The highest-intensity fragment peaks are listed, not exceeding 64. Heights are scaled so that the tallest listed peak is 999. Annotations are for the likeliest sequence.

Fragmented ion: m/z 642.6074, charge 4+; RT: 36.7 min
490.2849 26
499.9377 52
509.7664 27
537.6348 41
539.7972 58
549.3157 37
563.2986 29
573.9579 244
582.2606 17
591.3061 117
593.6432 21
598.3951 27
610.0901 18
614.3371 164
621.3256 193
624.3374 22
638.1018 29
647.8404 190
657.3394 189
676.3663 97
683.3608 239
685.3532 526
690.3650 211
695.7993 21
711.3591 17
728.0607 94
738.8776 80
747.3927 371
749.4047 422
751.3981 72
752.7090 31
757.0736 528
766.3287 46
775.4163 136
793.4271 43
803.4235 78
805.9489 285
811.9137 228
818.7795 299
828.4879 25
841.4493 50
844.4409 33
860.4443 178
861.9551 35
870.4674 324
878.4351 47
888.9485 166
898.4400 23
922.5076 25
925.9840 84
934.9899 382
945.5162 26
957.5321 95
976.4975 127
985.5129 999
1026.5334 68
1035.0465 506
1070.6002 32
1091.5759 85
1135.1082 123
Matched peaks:
y4 549.3157
y6 775.4163
y8^2 539.7972
y9^2 621.3256
y10^2 685.3532
y11^2 749.4047
y11^3 499.9377
y12^2 805.9489
y12^3 537.6348
y13^2 870.4674
y14^2 934.9899
y15^2 985.5129
y15^3 657.3394
y16^2 1035.0465
y16^3 690.3650
y17^2 1091.5759
y17^3 728.0607
y18^2 1135.1082
y18^3 757.0736
y19^3 818.7795
y19^4 614.3371
b5 598.3951
b7 828.4879
b8 957.5321
b9 1070.6002
y13-NH3^2 861.9551
y14-H2O^2 925.9840
y15-H2O^2 976.4975
y16-NH3^2 1026.5334
precursor-H2O^4 638.1018
Best hit: IK[Carbamidomethyl]SLVTEELKQYFRPEFLNR
Match confidence: more likely than not, 70%
Other possibilities: something else (less likely, 30%)
Precursor neutral mass: 2566.400 Da

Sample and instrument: The sample is from Arabidopsis thaliana. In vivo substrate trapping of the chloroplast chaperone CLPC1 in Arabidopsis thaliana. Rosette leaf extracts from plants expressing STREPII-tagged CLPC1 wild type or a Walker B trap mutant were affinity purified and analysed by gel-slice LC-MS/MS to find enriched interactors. Conditions of this sample: material: rosette leaf, StrepTactin affinity eluate. The enzyme used for digestion was trypsin. Analysis was carried out on Q Exactive.